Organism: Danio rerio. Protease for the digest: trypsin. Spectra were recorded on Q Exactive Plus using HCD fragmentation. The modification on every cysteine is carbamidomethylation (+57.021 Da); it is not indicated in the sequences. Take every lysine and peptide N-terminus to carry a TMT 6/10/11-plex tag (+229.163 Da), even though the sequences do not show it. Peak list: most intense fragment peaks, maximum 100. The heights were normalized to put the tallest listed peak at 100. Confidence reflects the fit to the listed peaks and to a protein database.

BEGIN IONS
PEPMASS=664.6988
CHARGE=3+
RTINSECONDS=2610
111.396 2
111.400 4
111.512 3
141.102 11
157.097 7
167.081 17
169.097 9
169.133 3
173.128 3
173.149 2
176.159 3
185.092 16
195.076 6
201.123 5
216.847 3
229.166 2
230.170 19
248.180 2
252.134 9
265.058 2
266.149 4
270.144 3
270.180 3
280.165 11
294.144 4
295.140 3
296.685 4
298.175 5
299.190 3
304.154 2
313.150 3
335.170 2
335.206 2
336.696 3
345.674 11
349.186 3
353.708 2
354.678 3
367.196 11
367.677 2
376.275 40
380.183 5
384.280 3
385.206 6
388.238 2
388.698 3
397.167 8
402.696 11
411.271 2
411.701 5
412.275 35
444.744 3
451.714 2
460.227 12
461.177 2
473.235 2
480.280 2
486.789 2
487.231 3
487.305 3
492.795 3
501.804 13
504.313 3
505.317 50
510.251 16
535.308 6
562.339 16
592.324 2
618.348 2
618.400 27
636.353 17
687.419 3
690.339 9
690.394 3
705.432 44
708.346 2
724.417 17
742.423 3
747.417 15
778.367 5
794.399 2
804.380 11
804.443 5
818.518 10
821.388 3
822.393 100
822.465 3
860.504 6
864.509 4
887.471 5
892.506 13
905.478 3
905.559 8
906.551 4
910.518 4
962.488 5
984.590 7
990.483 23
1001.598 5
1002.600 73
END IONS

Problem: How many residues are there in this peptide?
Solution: It contains 14 residues.

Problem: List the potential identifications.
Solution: S[Phospho]LPTNPAPSLSLEK
Est. probability: 99%
Other candidates: none close

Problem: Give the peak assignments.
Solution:
m/z 141.102: PA-CO internal
m/z 157.097: PS-CO internal
m/z 167.081: PS-H2O internal
m/z 169.097: PA internal
m/z 173.128: SL-CO internal
m/z 185.092: PS internal
m/z 201.123: SL internal
m/z 230.170: tag ion
m/z 266.149: PAP internal
m/z 280.165: PSL-H2O internal
m/z 295.140: PTN-H2O internal
m/z 298.175: PSL internal
m/z 313.150: PTN internal
m/z 376.275: y1
m/z 385.206: PSLS internal
m/z 397.167: b1
m/z 412.275: b2-H3PO4
m/z 487.305: y2-H2O
m/z 492.795: y7-H2O 2+
m/z 501.804: y7 2+
m/z 505.317: y2
m/z 510.251: b2
m/z 618.400: y3
m/z 687.419: y4-H2O
m/z 690.339: b4-H2O
m/z 705.432: y4
m/z 708.346: b4
m/z 724.417: b5-H3PO4
m/z 794.399: a5
m/z 804.380: b5-H2O
m/z 818.518: y5
m/z 822.393: b5
m/z 892.506: b7-H3PO4
m/z 962.488: a7
m/z 984.590: y7-H2O
m/z 990.483: b7
m/z 1002.600: y7